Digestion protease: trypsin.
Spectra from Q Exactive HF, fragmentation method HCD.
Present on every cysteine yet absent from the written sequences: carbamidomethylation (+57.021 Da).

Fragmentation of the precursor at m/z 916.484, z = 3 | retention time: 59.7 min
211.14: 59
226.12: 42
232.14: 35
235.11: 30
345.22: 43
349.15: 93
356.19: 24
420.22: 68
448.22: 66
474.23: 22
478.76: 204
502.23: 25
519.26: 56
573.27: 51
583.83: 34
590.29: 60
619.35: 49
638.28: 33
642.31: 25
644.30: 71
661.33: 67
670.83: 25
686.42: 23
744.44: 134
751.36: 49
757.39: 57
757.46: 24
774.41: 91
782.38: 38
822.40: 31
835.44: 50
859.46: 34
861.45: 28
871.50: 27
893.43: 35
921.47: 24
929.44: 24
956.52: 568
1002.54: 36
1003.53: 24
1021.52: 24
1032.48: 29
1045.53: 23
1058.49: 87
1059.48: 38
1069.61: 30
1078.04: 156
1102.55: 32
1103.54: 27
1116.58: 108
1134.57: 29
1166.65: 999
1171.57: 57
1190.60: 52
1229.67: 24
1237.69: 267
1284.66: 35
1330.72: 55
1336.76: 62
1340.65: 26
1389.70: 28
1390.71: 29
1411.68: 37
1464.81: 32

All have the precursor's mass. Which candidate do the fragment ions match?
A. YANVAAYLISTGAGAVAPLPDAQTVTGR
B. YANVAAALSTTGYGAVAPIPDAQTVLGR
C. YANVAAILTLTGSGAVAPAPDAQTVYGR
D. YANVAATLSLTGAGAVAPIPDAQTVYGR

B
Matched ions (b and y): 6 for A, 23 for B, 6 for C and 6 for D.

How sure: 0.99
Marked peaks: 232.14 is y2; 345.22 is y3; 744.44 is y7; 859.46 is y8; 956.52 is y9; 478.76 is y9++; 1069.61 is y10; 1166.65 is y11; 583.83 is y11++; 1237.69 is y12; 619.35 is y12++; 1336.76 is y13; 1464.81 is y15; 235.11 is b2; 349.15 is b3; 448.22 is b4; 519.26 is b5; 590.29 is b6; 661.33 is b7; 774.41 is b8; 861.45 is b9; 1340.65 is b14; 1411.68 is b15; 502.23 is b5-NH3; 573.27 is b6-NH3; 644.30 is b7-NH3; 757.39 is b8-NH3; 1045.53 is b11-H2O; 1102.55 is b12-H2O; 1103.54 is b12-NH3; 420.22 is a4; 211.14 is PI internal; 356.19 is ANVA internal